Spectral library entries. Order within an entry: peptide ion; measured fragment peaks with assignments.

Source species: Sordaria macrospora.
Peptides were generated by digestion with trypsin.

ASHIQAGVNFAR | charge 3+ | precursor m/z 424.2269
(965.440 m/z, 6)
(868.375 m/z, 3)
(819.310 m/z, 10)
(764.405 m/z, 5) "b8"
(755.303 m/z, 12)
(736.409 m/z, 3) "a8"
(734.391 m/z, 4) "y7"
(710.368 m/z, 2)
(665.337 m/z, 41) "b7"
(663.359 m/z, 14) "y6"
(659.273 m/z, 12)
(648.309 m/z, 7) "b7-NH3"
(646.331 m/z, 7) "y6-NH3"
(637.341 m/z, 5) "a7"
(620.309 m/z, 2)
(608.311 m/z, 5) "b6"
(606.334 m/z, 14) "y5"
(604.286 m/z, 2)
(595.271 m/z, 10)
(594.302 m/z, 6)
(589.308 m/z, 2) "y5-NH3"
(580.318 m/z, 1) "a6"
(577.271 m/z, 4)
(552.255 m/z, 2)
(549.273 m/z, 2)
(541.347 m/z, 9)
(537.278 m/z, 16) "b5"
(535.224 m/z, 2)
(521.349 m/z, 2)
(518.237 m/z, 16)
(517.279 m/z, 2)
(515.221 m/z, 3)
(512.236 m/z, 17)
(507.268 m/z, 100) "y4"
(494.227 m/z, 2)
(490.241 m/z, 22) "y4-NH3"
(473.217 m/z, 11)
(469.350 m/z, 2)
(466.239 m/z, 2) "internal SHIQ"
(452.323 m/z, 9)
(448.242 m/z, 1)
(435.296 m/z, 4)
(433.191 m/z, 2)
(426.244 m/z, 6)
(420.225 m/z, 2)
(410.156 m/z, 2)
(409.220 m/z, 13) "b4"
(407.300 m/z, 2)
(397.208 m/z, 12)
(393.224 m/z, 28) "y3"
(381.225 m/z, 6) "a4"
(376.200 m/z, 2) "y3-NH3"
(371.174 m/z, 2)
(360.193 m/z, 3)
(339.238 m/z, 6)
(333.157 m/z, 2) "internal NFA"
(324.656 m/z, 2) "b7-NH3²⁺"
(322.213 m/z, 3)
(316.126 m/z, 2)
(315.177 m/z, 6)
(310.657 m/z, 2)
(310.176 m/z, 6)
(296.135 m/z, 23) "b3"
(290.665 m/z, 1)
(282.150 m/z, 2)
(278.124 m/z, 5) "b3-H2O"
(262.118 m/z, 5) "internal NF"
(255.145 m/z, 2)
(251.152 m/z, 3) "internal HI"
(246.633 m/z, 2)
(246.155 m/z, 17) "y2"
(242.187 m/z, 6)
(234.123 m/z, 6) "internal NF-CO"
(229.129 m/z, 7) "y2-NH3"
(229.098 m/z, 1)
(225.160 m/z, 3)
(225.098 m/z, 5) "internal SH"
(224.176 m/z, 5)
(223.108 m/z, 2)
(214.119 m/z, 2) "internal VN"
(211.144 m/z, 8)
(204.154 m/z, 2)
(197.165 m/z, 5)
(183.149 m/z, 14)
(181.134 m/z, 5)
(175.119 m/z, 24) "y1"
(157.097 m/z, 3) "internal GV"
(147.113 m/z, 12)
(136.076 m/z, 11)
(133.043 m/z, 17)
(130.087 m/z, 7)
(129.103 m/z, 49) "internal GV-CO"
(129.066 m/z, 3) "internal AG"
(120.081 m/z, 18) "imm. F"
(116.071 m/z, 2)
(116.016 m/z, 5)
(115.087 m/z, 4)
(112.088 m/z, 2) "imm. R-NH3"
(110.072 m/z, 16) "imm. H"
(101.070 m/z, 6) "imm. Q"
Probability: 99%

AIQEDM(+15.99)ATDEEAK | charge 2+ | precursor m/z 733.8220
(1282.515 m/z, 7) "y11"
(1265.476 m/z, 12) "y11-NH3"
(1201.472 m/z, 11)
(1154.449 m/z, 53) "y10"
(1136.434 m/z, 8) "y10-H2O"
(1129.571 m/z, 31)
(1128.548 m/z, 11)
(1117.305 m/z, 6)
(1090.443 m/z, 34)
(1072.439 m/z, 9)
(1025.405 m/z, 31) "y9"
(1000.450 m/z, 6)
(961.410 m/z, 20) "y9-CH4SO"
(910.394 m/z, 16) "y8"
(846.378 m/z, 6) "y8-CH4SO"
(763.349 m/z, 44) "y7"
(724.840 m/z, 9)
(693.239 m/z, 6)
(692.308 m/z, 32) "y6"
(632.753 m/z, 27) "y11-H2O²⁺"
(601.246 m/z, 16)
(591.261 m/z, 23) "y5"
(544.280 m/z, 7)
(505.249 m/z, 5)
(503.144 m/z, 15)
(476.235 m/z, 24) "y4"
(458.225 m/z, 8) "y4-H2O"
(374.103 m/z, 5)
(356.107 m/z, 7)
(347.193 m/z, 6) "y3"
(338.146 m/z, 23) "y6-NH3²⁺"
(320.135 m/z, 6)
(313.186 m/z, 19) "b3"
(301.838 m/z, 5)
(281.549 m/z, 4)
(270.144 m/z, 4)
(258.106 m/z, 5) "internal QE"
(241.081 m/z, 8)
(240.099 m/z, 4) "internal QE-H2O"
(228.136 m/z, 5)
(218.150 m/z, 22) "y2"
(197.695 m/z, 17)
(185.128 m/z, 29) "b2"
(175.118 m/z, 5)
(157.134 m/z, 100) "a2"
(147.113 m/z, 19) "y1"
(140.940 m/z, 4)
(130.087 m/z, 8) "y1-NH3"
(129.102 m/z, 42) "y1-H2O"
(126.486 m/z, 7)
(126.463 m/z, 7)
(126.446 m/z, 5)
(117.102 m/z, 6)
(112.504 m/z, 3)
(110.072 m/z, 24)
(106.322 m/z, 4)
(101.070 m/z, 39) "imm. Q"
Probability: 99%

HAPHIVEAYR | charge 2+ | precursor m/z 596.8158
(1055.572 m/z, 4) "y9"
(984.527 m/z, 100) "y8"
(967.504 m/z, 3) "y8-NH3"
(887.475 m/z, 7) "y7"
(810.422 m/z, 1)
(750.416 m/z, 19) "y6"
(647.352 m/z, 2) "internal PHIVEA"
(637.331 m/z, 16) "y5"
(576.316 m/z, 1) "internal PHIVE"
(538.262 m/z, 3) "y4"
(528.289 m/z, 3) "y9²⁺"
(492.767 m/z, 15) "y8²⁺"
(444.240 m/z, 14) "y7²⁺"
(409.220 m/z, 4) "y3"
(348.204 m/z, 2) "internal PHI"
(288.146 m/z, 2) "b3-H2O"
(251.151 m/z, 2) "internal HI"
(235.119 m/z, 15) "internal PH"
(223.156 m/z, 2) "internal HI-CO"
(209.103 m/z, 63) "b2"
(207.124 m/z, 2) "internal PH-CO"
(197.901 m/z, 1)
(192.077 m/z, 2)
(185.165 m/z, 1)
(181.108 m/z, 30) "a2"
(175.119 m/z, 4) "y1"
(166.062 m/z, 4)
(164.082 m/z, 3)
(138.067 m/z, 2)
(136.087 m/z, 2)
(110.072 m/z, 18) "imm. H"
(86.097 m/z, 1) "imm. L/I"
Probability: 99%

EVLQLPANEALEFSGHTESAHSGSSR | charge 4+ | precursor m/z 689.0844
(2170.966 m/z, 100) "y21"
(2056.913 m/z, 5) "y20-NH3"
(2002.890 m/z, 30) "y19"
(1888.849 m/z, 12) "y18"
(1759.792 m/z, 42) "y17"
(1615.490 m/z, 3)
(1557.665 m/z, 7) "y15-H2O"
(1554.280 m/z, 3)
(1446.632 m/z, 5) "y14"
(1300.589 m/z, 3)
(1299.558 m/z, 25) "y13"
(1212.532 m/z, 7) "y12"
(1155.517 m/z, 3) "y11"
(1085.981 m/z, 11) "y21²⁺"
(1037.957 m/z, 10)
(1037.470 m/z, 5) "y20²⁺"
(1018.448 m/z, 22) "y10"
(993.445 m/z, 3) "y19-NH3²⁺"
(935.468 m/z, 3)
(917.407 m/z, 14) "y9"
(895.449 m/z, 2)
(845.382 m/z, 18)
(844.892 m/z, 11) "y16²⁺"
(836.399 m/z, 12)
(788.835 m/z, 10)
(788.350 m/z, 29) "y8"
(772.391 m/z, 3)
(765.358 m/z, 3)
(762.358 m/z, 7)
(723.822 m/z, 9) "y14²⁺"
(718.980 m/z, 4)
(718.655 m/z, 9)
(718.321 m/z, 3)
(714.814 m/z, 3) "y14-H2O²⁺"
(701.343 m/z, 4) "y7"
(651.319 m/z, 9)
(630.292 m/z, 9) "y6"
(626.347 m/z, 3)
(606.768 m/z, 3) "y12²⁺"
(596.311 m/z, 2)
(583.346 m/z, 4) "b5"
(565.334 m/z, 1) "b5-H2O"
(558.239 m/z, 2)
(542.287 m/z, 2)
(493.236 m/z, 14) "y5"
(483.218 m/z, 8) "internal PANEA"
(470.261 m/z, 9) "b4"
(466.192 m/z, 3)
(452.250 m/z, 11) "b4-H2O"
(443.212 m/z, 3) "internal EALE"
(441.183 m/z, 2)
(435.259 m/z, 2)
(425.202 m/z, 5)
(412.182 m/z, 12) "internal PANE"
(406.203 m/z, 3) "y4"
(371.191 m/z, 2)
(359.227 m/z, 1)
(355.236 m/z, 3) "internal LQL"
(354.166 m/z, 3)
(342.204 m/z, 4) "b3"
(341.219 m/z, 7) "internal VLQ"
(332.875 m/z, 1)
(324.191 m/z, 14) "b3-H2O"
(315.129 m/z, 7) "internal ANE"
(314.171 m/z, 2) "internal EAL"
(310.212 m/z, 2)
(296.196 m/z, 2)
(283.139 m/z, 10) "internal PAN"
(262.151 m/z, 2) "y2"
(244.092 m/z, 3) "internal NE"
(243.133 m/z, 4) "internal LE"
(242.149 m/z, 36) "internal LQ"
(229.118 m/z, 25) "b2"
(225.123 m/z, 7) "internal LE-H2O"
(224.140 m/z, 1)
(215.140 m/z, 5) "internal LE-CO"
(215.102 m/z, 1)
(214.155 m/z, 8) "internal LQ-CO"
(211.143 m/z, 2) "internal LP"
(211.108 m/z, 6) "b2-H2O"
(201.123 m/z, 24) "a2"
(201.089 m/z, 1) "internal EA"
(197.125 m/z, 2)
Probability: 99%

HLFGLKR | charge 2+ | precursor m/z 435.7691
(733.470 m/z, 37) "y6"
(716.439 m/z, 2) "y6-NH3"
(696.421 m/z, 1) "b6"
(620.390 m/z, 100) "y5"
(603.360 m/z, 5) "y5-NH3"
(568.323 m/z, 2) "b5"
(540.332 m/z, 1) "a5"
(538.254 m/z, 1)
(473.320 m/z, 17) "y4"
(426.764 m/z, 5) "precursor-H2O²⁺"
(418.246 m/z, 1)
(416.297 m/z, 1) "y3"
(398.215 m/z, 2) "b3"
(380.207 m/z, 11) "b3-H2O"
(374.555 m/z, 1)
(367.239 m/z, 3) "y6²⁺"
(318.181 m/z, 1) "internal LFG"
(286.185 m/z, 1) "y2-NH3"
(251.150 m/z, 65) "b2"
(242.188 m/z, 1) "internal LK"
(234.122 m/z, 3)
(223.155 m/z, 77) "a2"
(206.129 m/z, 4)
(178.134 m/z, 6)
(175.119 m/z, 26) "y1"
(158.092 m/z, 1) "y1-NH3"
(138.067 m/z, 10)
(129.103 m/z, 11)
(126.477 m/z, 1)
(120.081 m/z, 1) "imm. F"
(112.087 m/z, 1) "imm. R-NH3"
(110.071 m/z, 82) "imm. H"
(86.097 m/z, 6) "imm. L/I"
(84.081 m/z, 6) "imm. K-NH3"
(84.045 m/z, 3)
(72.081 m/z, 3)
(70.066 m/z, 4)
Probability: 99%